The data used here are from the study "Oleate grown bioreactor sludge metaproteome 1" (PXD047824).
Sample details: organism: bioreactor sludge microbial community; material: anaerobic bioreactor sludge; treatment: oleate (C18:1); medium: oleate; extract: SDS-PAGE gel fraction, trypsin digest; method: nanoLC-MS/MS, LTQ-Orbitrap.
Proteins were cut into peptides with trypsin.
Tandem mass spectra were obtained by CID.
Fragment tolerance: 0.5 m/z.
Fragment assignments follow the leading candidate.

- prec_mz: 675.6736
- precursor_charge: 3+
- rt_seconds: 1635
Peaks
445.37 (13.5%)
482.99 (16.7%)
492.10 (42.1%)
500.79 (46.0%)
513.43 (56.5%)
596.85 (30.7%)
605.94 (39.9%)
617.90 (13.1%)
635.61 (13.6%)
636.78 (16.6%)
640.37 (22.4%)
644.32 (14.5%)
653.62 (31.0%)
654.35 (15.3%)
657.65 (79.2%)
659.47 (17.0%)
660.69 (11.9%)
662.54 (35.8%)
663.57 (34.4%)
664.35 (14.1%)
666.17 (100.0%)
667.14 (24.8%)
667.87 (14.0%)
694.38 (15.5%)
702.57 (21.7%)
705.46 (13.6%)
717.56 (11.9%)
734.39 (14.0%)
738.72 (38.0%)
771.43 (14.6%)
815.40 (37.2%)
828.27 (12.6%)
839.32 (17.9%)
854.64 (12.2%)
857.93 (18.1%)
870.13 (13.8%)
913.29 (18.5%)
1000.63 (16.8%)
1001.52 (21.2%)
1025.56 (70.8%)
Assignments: 500.79: b9(2+) | 513.43: y8(2+) | 605.94: b11(2+) | 653.62: b12-H2O(2+) | 662.54: b12(2+) | 702.57: y5 | 771.43: b7 | 815.40: y6 | 913.29: y15(2+) | 1000.63: b9 | 1025.56: y8
Peptide call: LSAYHAQTQPLIDYYNK
Probability correct: 90%
Mass error: -0.7 ppm
Explained intensity: 36%
Bond coverage: 5 of 16
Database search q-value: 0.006